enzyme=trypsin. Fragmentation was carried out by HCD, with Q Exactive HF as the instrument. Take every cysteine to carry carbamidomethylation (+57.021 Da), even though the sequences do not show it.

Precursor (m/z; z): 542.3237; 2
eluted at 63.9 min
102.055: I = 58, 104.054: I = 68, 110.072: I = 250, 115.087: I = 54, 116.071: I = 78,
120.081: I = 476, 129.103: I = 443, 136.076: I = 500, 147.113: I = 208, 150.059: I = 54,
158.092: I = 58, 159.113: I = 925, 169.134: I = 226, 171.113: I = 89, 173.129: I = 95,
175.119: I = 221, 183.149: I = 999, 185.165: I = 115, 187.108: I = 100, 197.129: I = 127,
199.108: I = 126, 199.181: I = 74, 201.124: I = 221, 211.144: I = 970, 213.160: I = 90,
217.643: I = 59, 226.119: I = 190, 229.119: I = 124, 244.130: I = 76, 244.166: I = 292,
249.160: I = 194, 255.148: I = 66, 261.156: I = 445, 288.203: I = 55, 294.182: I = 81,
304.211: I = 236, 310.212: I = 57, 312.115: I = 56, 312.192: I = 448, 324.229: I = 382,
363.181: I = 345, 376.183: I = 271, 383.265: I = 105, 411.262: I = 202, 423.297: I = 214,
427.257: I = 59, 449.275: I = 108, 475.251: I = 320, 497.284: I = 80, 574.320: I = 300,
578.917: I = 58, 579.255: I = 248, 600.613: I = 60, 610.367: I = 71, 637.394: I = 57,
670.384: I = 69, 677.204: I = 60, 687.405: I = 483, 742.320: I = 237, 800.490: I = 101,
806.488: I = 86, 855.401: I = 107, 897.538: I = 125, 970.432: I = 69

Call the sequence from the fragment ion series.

With m/z 542.3237 and charge 2+, the precursor has a neutral mass of 1082.633 Da.

y-ion ladder, read starting at the C-terminus, from H2O plus a proton (19.018):
y1 147.113: +128.095 = K
y2 261.156: +114.043 = N
y3 376.183: +115.027 = D
y4 475.251: +99.068 = V
y5 574.320: +99.069 = V
y6 687.405: +113.085 = L/I
y7 800.490: +113.085 = L/I
y8 897.538: +97.048 = P
MH+ minus the last y ion: 186.10 = a gap that fits S + V (order open)

So far the sequence reads <gap 186.10>PLLVVDNK, with masses in place of the unread parts. Leu and Ile weigh the same, so both are written L.

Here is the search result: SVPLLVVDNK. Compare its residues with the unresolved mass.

Gap 186.10 -> SV (186.100)
Total: 1082.634 Da calculated, 1082.633 Da from the precursor.

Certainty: 0.99
Identified fragments: 129.10 y1-H2O, 147.11 y1, 159.11 a2, 187.11 b2, 244.13 y2-NH3, 261.16 y2, 310.21 VPL internal, 324.23 PLL internal, 376.18 y3, 423.30 VPLL internal, 427.26 LVVD internal, 449.28 y8²⁺, 475.25 y4, 574.32 y5, 637.39 PLLVVD internal, 670.38 y6-NH3, 687.41 y6, 800.49 y7, 897.54 y8